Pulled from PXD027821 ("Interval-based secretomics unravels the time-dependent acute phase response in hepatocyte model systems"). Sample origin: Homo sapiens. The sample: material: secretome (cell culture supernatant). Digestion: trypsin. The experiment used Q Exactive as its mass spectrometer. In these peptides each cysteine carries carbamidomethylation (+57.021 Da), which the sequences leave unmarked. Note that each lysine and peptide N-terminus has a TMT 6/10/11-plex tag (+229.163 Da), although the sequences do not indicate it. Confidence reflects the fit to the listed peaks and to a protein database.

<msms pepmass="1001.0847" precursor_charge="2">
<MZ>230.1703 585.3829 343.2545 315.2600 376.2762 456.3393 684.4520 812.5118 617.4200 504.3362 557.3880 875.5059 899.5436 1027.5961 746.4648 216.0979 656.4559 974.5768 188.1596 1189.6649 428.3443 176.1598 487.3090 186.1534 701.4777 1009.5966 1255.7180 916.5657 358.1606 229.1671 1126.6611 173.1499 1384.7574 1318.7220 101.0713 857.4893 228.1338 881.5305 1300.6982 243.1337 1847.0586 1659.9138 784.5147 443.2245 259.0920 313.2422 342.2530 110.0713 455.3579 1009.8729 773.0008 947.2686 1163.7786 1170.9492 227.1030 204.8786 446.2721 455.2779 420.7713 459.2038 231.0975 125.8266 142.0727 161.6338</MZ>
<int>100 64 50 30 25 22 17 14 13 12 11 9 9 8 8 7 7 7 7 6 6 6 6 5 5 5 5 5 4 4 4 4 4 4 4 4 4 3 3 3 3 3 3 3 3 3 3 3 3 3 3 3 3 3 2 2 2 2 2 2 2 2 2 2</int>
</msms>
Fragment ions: 376.2762 (y1); 504.3362 (y2); 617.4200 (y3); 746.4648 (y4); 875.5059 (y5); 974.5768 (y6); 1189.6649 (y8); 343.2545 (b1); 456.3393 (b2); 585.3829 (b3); 684.4520 (b4); 812.5118 (b5); 899.5436 (b6); 1027.5961 (b7); 1126.6611 (b8); 1255.7180 (b9); 1384.7574 (b10); 487.3090 (y2-NH3); 857.4893 (y5-H2O); 1300.6982 (y9-NH3); 881.5305 (b6-H2O); 1009.5966 (b7-H2O); 315.2600 (a1); 428.3443 (a2); 557.3880 (a3); 656.4559 (a4); 784.5147 (a5); 216.0979 (int(QS)); 228.1338 (int(VQ)); 231.0975 (int(EE-CO)); 243.1337 (int(LE)); 259.0920 (int(EE)); 358.1606 (int(VEE)); 443.2245 (int(VQSQ)); 101.0713 (imm. Q); 230.1703 (intact tag)
Top candidate: LLEVQSQVEELQK
Match confidence: 99%
Modified residues: only the fixed ones
Molecular formula: C83[13C]8H155N19[15N]2O28
Monoisotopic mass: 2000.1560 Da
Precursor error: -0.6 ppm
Matched intensity: 84%
Cleavages seen: 12 of 12
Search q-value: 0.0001
Protein match: Protein Hook homolog 3 (HOOK3, Q86VS8)
Residues: 517-529
Protein's organism: Homo sapiens